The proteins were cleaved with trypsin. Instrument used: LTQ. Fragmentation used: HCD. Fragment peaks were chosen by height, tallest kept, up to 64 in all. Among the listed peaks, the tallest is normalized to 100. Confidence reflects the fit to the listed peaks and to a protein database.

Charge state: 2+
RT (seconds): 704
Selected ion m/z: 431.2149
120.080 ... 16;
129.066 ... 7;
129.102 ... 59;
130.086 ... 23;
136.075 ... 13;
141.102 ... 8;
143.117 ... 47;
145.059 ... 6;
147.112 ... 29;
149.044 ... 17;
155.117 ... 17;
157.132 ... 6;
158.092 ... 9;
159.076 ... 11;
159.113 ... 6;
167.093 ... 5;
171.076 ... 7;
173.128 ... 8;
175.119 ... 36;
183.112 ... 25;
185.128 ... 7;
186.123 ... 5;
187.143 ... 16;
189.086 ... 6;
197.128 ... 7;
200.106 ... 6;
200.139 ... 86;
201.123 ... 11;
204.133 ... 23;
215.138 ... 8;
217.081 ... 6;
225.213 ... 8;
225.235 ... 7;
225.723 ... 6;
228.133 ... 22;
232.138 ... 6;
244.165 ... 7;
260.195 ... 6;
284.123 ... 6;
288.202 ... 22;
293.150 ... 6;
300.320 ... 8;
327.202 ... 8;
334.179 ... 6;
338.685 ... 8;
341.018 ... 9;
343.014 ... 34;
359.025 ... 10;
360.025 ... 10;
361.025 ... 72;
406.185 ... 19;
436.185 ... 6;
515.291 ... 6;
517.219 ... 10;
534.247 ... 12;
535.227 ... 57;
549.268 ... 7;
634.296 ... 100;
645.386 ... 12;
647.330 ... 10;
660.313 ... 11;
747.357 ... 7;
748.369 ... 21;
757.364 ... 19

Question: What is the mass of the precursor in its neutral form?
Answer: 860.415 Da. Working: subtract the proton mass 1.00728 from the m/z, then multiply by 2.

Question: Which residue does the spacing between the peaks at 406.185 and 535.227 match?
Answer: Observed 129.042, residue mass 129.043, matched to glutamate (E).

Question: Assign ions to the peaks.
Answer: 634.296 -> y5; 200.139 -> a2; 535.227 -> y4; 175.119 -> y1; 228.133 -> b2; 406.185 -> y3; 517.219 -> y4-H2O; 158.092 -> y1-NH3; 327.202 -> b3; 232.138 -> y2

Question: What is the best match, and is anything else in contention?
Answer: NLVEC(pam)GR
Estimated confidence: probable, 90%

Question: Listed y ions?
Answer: y1, y2, y3, y4 and y5.

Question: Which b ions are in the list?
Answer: b2 and b3.

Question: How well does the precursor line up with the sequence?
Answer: Theoretical m/z 431.2160; mass error -2.5 ppm.